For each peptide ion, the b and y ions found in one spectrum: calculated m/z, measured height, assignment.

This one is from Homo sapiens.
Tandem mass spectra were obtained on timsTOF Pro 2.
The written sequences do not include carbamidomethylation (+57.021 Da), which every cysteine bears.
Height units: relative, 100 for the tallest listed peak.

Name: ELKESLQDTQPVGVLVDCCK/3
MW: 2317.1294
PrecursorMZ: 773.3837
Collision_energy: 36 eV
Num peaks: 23
147.113 5 y(1)
414.727 56 b(7)(2+)
522.764 44 b(9)(2+)
573.786 43 y(10)(2+)
582.201 40 y(4)
587.304 47 b(5)
635.320 43 b(11)(2+)
637.815 20 y(11)(2+)
681.269 45 y(5)
684.854 49 b(12)(2+)
700.388 48 b(6)
713.365 42 b(13)(2+)
745.853 54 y(13)(2+)
762.899 40 b(14)(2+)
794.354 47 y(6)
828.446 46 b(7)
893.422 51 y(7)
943.473 5 b(8)
950.443 100 y(8)
1044.521 31 b(9)
1049.512 17 y(9)
1146.565 30 y(10)
1172.579 10 b(10)

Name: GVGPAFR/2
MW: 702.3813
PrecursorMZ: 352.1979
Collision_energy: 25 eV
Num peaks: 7
311.171 46 b(4)
322.187 80 y(2)
382.208 58 b(5)
393.224 100 y(3)
490.277 58 y(4)
529.277 38 b(6)
646.367 35 y(6)

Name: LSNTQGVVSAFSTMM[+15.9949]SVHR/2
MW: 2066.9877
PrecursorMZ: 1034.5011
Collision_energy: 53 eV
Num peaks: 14
312.178 86 y(2)
411.246 97 y(3)
416.214 100 b(4)
544.273 76 b(5)
601.294 66 b(6)
645.314 47 y(5)
776.354 58 y(6)
799.431 55 b(8)
877.402 44 y(7)
964.434 78 y(8)
1111.502 31 y(9)
1182.539 37 y(10)
1269.571 42 y(11)
1368.640 27 y(12)

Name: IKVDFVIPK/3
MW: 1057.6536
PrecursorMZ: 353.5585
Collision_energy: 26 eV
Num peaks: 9
244.166 100 y(2)
341.255 60 b(3)
351.713 7 b(6)(2+)
357.250 73 y(3)
456.282 75 b(4)
456.318 19 y(4)
603.350 64 b(5)
702.419 36 b(6)
817.482 28 y(7)

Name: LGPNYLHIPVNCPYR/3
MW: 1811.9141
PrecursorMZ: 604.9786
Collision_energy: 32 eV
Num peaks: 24
338.182 13 y(2)
398.211 30 b(7)(2+)
435.235 32 y(3)
453.219 18 y(7)(2+)
509.761 22 y(8)(2+)
545.272 13 b(5)
578.290 18 y(9)(2+)
595.266 21 y(4)
634.832 33 y(10)(2+)
658.356 21 b(6)
709.309 30 y(5)
716.364 17 y(11)(2+)
738.377 10 b(13)(2+)
773.385 31 y(12)(2+)
795.415 76 b(7)
808.377 19 y(6)
821.912 34 y(13)(2+)
850.422 56 y(14)(2+)
905.430 100 y(7)
908.499 19 b(8)
1018.514 15 y(8)
1155.573 12 y(9)
1268.657 4 y(10)
1431.720 17 y(11)

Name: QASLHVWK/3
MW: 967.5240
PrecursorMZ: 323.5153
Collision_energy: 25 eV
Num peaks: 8
285.163 26 y(4)(2+)
333.192 100 y(2)
341.705 64 y(5)(2+)
385.221 65 y(6)(2+)
432.261 56 y(3)
569.319 84 y(4)
682.404 23 y(5)
769.436 36 y(6)

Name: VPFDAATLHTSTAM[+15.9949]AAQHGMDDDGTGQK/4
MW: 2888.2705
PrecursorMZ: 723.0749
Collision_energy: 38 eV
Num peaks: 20
275.171 7 y(2)
490.262 49 y(5)
580.735 56 y(11)(2+)
601.298 48 b(6)
605.289 38 y(6)
715.802 76 y(14)(2+)
720.316 69 y(7)
789.320 89 y(15)(2+)
801.385 90 b(16)(2+)
835.343 31 y(8)
875.362 64 y(17)(2+)
918.878 62 y(18)(2+)
952.489 62 b(9)
966.383 29 y(9)
969.402 100 y(19)(2+)
1023.405 55 y(10)
1144.997 33 y(22)(2+)
1160.464 79 y(11)
1288.522 40 y(12)
1359.559 43 y(13)

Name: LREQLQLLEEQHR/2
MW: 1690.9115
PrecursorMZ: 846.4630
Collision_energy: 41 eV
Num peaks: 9
440.236 99 y(3)
527.294 100 b(4)
569.279 100 y(4)
698.322 58 y(5)
811.406 44 y(6)
881.520 84 b(7)
924.490 63 y(7)
1123.647 75 b(9)
1252.690 67 b(10)

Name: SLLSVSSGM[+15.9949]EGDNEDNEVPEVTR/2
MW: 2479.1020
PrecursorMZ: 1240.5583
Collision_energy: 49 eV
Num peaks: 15
314.207 64 b(3)
375.235 99 y(3)
401.239 100 b(4)
500.308 69 b(5)
587.340 63 b(6)
601.330 94 y(5)
674.372 43 b(7)
700.399 86 y(6)
829.441 84 y(7)
943.484 75 y(8)
1007.471 37 b(10)
1179.520 17 b(12)
1301.597 59 y(11)
1537.632 78 b(15)
1651.675 68 b(16)

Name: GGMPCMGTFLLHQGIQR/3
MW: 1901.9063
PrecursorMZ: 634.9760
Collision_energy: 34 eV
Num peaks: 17
369.704 22 y(6)(2+)
426.246 32 y(7)(2+)
473.283 46 y(4)
601.342 31 y(5)
606.846 35 y(10)(2+)
634.215 22 b(6)
635.357 25 y(11)(2+)
700.877 100 y(12)(2+)
738.401 15 y(6)
780.892 35 y(13)(2+)
792.284 23 b(8)
829.419 63 y(14)(2+)
851.485 25 y(7)
964.569 6 y(8)
1111.637 13 y(9)
1212.685 19 y(10)
1269.706 16 y(11)